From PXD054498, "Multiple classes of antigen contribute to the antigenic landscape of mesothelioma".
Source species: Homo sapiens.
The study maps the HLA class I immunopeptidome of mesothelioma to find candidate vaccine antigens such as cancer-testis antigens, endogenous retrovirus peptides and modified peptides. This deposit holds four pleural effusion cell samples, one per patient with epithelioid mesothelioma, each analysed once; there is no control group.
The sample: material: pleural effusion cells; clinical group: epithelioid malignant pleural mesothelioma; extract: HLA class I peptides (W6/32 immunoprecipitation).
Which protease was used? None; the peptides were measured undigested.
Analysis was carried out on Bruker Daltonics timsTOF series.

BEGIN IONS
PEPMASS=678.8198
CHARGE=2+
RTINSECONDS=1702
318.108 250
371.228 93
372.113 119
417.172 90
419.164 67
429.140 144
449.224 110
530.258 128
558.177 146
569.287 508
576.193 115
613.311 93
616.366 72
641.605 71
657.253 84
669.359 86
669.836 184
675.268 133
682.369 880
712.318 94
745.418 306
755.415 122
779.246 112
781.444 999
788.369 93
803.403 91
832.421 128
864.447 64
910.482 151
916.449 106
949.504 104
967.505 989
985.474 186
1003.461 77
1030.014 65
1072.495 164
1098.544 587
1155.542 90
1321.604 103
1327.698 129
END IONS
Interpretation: EEMGEVLKSSTF (uncertain); EEMGEVIKSSTF (uncertain)
The sequence fits with Ile and with Leu.
Explained peaks, taking the likeliest candidate: internal-EMG = 318.11 | b3-H2O = 372.11 | internal-MGEV = 417.17 | b4-H2O = 429.14 | b5-H2O = 558.18 | y5 = 569.29 | b5 = 576.19 | b6-H2O = 657.25 | b6 = 675.27 | y6 = 682.37 | y7 = 781.44 | b7 = 788.37 | y8 = 910.48 | b8 = 916.45 | y9-H2O = 949.50 | y9 = 967.51 | b9-H2O = 985.47 | b9 = 1003.46 | b10-H2O = 1072.50 | y10 = 1098.54